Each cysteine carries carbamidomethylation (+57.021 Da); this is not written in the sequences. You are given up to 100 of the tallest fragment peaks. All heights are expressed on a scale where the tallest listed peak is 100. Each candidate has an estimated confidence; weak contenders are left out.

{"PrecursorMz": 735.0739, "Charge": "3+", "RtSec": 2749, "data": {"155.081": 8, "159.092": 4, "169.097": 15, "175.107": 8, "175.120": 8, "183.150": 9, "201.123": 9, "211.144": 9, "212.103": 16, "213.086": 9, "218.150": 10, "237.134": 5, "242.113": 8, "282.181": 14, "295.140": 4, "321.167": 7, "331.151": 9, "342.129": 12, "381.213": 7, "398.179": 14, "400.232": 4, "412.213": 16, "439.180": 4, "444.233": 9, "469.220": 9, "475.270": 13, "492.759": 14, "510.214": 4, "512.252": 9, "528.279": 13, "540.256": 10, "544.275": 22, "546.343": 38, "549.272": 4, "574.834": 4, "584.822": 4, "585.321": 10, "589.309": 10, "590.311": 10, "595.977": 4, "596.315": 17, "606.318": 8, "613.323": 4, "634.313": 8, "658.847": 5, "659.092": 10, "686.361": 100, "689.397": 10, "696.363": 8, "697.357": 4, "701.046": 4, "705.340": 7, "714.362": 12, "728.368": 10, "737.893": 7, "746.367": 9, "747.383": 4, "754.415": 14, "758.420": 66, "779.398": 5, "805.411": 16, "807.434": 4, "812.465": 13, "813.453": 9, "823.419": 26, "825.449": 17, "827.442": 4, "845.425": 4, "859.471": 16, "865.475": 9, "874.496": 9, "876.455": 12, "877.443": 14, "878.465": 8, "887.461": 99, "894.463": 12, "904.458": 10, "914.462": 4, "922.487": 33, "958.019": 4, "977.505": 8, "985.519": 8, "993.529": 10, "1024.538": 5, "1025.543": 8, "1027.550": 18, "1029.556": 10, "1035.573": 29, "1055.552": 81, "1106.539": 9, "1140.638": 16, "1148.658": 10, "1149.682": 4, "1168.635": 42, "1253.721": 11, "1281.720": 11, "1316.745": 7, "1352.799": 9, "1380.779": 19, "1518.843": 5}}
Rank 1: RYILPDEPAIIVHPNWAAK (99%)
Chemical formula: C104H159N27O26
Theoretical neutral mass: 2202.1950 Da
Explained intensity: 65%
Source protein: Cell division cycle and apoptosis regulator protein 1 (CCAR1, Q8IX12)
Protein positions: 720-738
Annotated peaks:
y2 +AK 218.150
y4 +WA 475.270
y5 +N 589.309
y6 +P 686.361
y7 +H 823.419
y7²⁺ 412.213
y8 +V 922.487
y9 +I 1035.573
y10 +I 1148.658
y10²⁺ 574.834
y12 +PA 1316.745
b4 546.343
b6 +PD 758.420
b7 +E 887.461
b7²⁺ 444.233
b8²⁺ +P 492.759
b9 +A 1055.552
b9²⁺ 528.279
b10 +I 1168.635
b10²⁺ 584.822
b11 +I 1281.720
b12 +V 1380.779
b16²⁺ 958.019
b17²⁺ +A 993.529
y2-NH3 201.123
a7 859.471
a9 1027.550
a10 1140.638
a11 1253.721
a12 1352.799
int. PA 169.097
int. LP-CO 183.150
int. LP 211.144
int. PN 212.103
int. PD 213.086
int. VH 237.134
int. PAI 282.181
int. PDE 342.129
int. PNW 398.179
int. PDEP 439.180
int. PNWA 469.220
int. PNWAA 540.256
imm. W 159.092

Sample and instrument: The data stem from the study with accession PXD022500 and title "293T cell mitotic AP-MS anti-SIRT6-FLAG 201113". Material from Homo sapiens was analysed. The study asks how SIRT6 and the anaphase-promoting complex (APC/C) regulate each other during mitosis. HEK293T cells stably expressing FLAG-tagged SIRT6 or an empty vector were arrested in mitosis with paclitaxel, and anti-FLAG immunoprecipitates were analysed by affinity purification mass spectrometry to find SIRT6 interaction partners. Paclitaxel-arrested 293T cells lysed, anti-FLAG immunoprecipitation, SDS-PAGE, in-gel tryptic digestion; nano-LC C18 120 min gradient, Q Exactive HF-X DDA, ion trap CID MS/MS; Sequest HT/Proteome Discoverer and SAINT scoring. Conditions of this sample: strain: HEK293T; material: cells; treatment: paclitaxel (mitotic arrest); time: mitosis; medium: DMEM with 10% fetal bovine serum; extract: anti-FLAG immunoprecipitation, in-gel digest. The proteins were cleaved with trypsin. Fragmentation | HCD.